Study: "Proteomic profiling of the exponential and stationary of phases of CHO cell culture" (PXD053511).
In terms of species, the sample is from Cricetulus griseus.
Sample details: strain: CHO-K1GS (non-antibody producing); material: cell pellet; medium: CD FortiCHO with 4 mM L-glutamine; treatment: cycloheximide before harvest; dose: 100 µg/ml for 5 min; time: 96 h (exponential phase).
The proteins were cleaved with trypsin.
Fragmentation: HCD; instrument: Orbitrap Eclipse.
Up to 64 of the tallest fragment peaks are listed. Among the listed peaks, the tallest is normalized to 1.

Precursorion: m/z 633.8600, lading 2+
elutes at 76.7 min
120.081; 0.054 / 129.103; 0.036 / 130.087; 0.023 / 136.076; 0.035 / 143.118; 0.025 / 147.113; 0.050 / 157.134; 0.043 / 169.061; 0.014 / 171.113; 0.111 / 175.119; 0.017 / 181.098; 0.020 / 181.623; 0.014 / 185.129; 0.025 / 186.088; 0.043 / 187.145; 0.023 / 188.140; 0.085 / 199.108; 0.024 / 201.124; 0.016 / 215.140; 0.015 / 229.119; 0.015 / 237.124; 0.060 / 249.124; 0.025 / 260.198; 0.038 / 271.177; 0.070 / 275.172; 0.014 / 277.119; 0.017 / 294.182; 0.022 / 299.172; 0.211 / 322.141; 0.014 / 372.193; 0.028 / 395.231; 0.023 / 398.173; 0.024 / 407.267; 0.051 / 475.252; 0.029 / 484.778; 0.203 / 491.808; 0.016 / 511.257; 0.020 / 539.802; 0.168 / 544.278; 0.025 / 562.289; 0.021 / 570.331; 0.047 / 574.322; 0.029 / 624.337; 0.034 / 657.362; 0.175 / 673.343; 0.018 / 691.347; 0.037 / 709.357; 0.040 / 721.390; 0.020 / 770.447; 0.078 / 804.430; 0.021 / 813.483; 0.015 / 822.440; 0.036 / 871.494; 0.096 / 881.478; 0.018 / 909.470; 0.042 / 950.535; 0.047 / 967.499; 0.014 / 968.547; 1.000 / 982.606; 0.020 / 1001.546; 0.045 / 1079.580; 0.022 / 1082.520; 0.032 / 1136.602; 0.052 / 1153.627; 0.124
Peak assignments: 147.113 [y1], 260.198 [y2], 407.267 [y3], 570.331 [y4], 657.362 [y5], 770.447 [y6], 871.494 [y7], 968.547 [y8], 484.778 [y8²⁺], 1153.627 [y10], 171.113 [b2], 299.172 [b3], 129.103 [y1-H2O], 130.087 [y1-NH3], 950.535 [y8-H2O], 1079.580 [y9-NH3], 539.802 [y9-H2O²⁺], 1136.602 [y10-NH3], 143.118 [a2], 271.177 [a3], 181.098 [int. PT-H2O], 186.088 [int. GQ], 187.145 [int. TI-CO], 199.108 [int. PT], 201.124 [int. IS], 215.140 [int. TI], 398.173 [int. SYF], 511.257 [int. ISYF], 562.289 [int. PTISY], 709.357 [int. PTISYF], 120.081 [imm. F], 136.076 [imm. Y]
Rank 1: IGQPTISYFLK
ID confidence: 0.99
Mods: none | Chemical formula: C61H95N13O16 | Monoisotopic mass: 1265.7020 Da | Intensity explained: 77% | Source protein: Large ribosomal subunit protein uL11m (Mrpl11, G3I2H2) | Location: 82-92 | Stretches of unproven order: none
Probable second peptide in the scan: EFLAEGQDVSTFVAEQK/3 at m/z 633.31, with 275.172 [y2], 277.119 [b2], 475.252 [y4], 574.322 [y5], 721.390 [y6], 822.440 [y7], 909.470 [y8]